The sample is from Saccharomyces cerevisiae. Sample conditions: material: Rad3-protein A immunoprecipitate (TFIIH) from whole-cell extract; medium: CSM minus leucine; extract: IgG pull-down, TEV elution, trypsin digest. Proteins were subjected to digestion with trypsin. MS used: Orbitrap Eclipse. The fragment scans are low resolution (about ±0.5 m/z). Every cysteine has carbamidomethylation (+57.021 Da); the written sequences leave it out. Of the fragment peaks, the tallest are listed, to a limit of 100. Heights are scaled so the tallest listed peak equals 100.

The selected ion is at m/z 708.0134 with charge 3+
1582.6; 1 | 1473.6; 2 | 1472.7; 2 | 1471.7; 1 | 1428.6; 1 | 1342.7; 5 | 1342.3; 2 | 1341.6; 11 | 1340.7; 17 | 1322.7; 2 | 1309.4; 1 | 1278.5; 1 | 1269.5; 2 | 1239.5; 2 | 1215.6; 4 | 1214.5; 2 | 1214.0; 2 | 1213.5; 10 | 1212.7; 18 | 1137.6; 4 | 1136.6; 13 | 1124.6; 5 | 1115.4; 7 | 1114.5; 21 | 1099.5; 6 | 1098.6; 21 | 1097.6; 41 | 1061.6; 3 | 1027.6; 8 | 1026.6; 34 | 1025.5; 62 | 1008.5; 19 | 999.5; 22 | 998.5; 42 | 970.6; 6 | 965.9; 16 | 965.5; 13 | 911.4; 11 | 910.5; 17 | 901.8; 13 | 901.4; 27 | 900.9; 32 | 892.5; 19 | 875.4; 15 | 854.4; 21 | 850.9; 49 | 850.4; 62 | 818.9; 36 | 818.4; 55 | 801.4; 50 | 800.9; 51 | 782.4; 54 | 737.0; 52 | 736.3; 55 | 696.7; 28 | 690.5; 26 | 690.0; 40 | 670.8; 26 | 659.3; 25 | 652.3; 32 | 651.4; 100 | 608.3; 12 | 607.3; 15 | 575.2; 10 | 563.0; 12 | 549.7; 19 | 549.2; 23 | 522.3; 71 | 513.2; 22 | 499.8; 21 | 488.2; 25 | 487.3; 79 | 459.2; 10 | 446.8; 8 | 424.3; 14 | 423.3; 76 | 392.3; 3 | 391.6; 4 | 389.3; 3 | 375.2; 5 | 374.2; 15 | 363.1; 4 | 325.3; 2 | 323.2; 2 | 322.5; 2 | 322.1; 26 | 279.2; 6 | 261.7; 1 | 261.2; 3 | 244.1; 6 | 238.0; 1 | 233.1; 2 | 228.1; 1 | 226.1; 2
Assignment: IPYLPGQNDVDQMEVTFR
P(correct): 0.99
Intensity explained: 66%; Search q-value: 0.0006; Organism: Saccharomyces cerevisiae; Order not fixed by the main ion series: I1-Y3, P5-N8, F17-R18
Peak annotations:
m/z 244.1: b4 2+
m/z 322.1: y2
m/z 374.2: b3
m/z 375.2: b3 13C
m/z 391.6: y6 2+
m/z 423.3: y3
m/z 424.3: y3 13C
m/z 487.3: b4
m/z 488.2: b4 13C
m/z 499.8: b9 2+
m/z 513.2: y8 2+
m/z 522.3: y4
m/z 549.2: b10 2+
m/z 563.0: y9 2+
m/z 651.4: y5
m/z 652.3: y5 13C
m/z 670.8: b12 2+
m/z 736.3: b13 2+
m/z 782.4: y6
m/z 800.9: b14 2+
m/z 818.4: y14 2+
m/z 850.4: b15 2+
m/z 900.9: b16 2+
m/z 910.5: y7
m/z 911.4: y7 13C
m/z 965.5: b17-H2O 2+
m/z 998.5: b9
m/z 999.5: b9 13C
m/z 1008.5: y8-NH3
m/z 1025.5: y8
m/z 1026.6: y8 13C
m/z 1097.6: b10
m/z 1098.6: b10 13C
m/z 1124.6: y9
m/z 1212.7: b11
m/z 1213.5: b11 13C
m/z 1239.5: y10
m/z 1340.7: b12
m/z 1341.6: b12 13C
m/z 1471.7: b13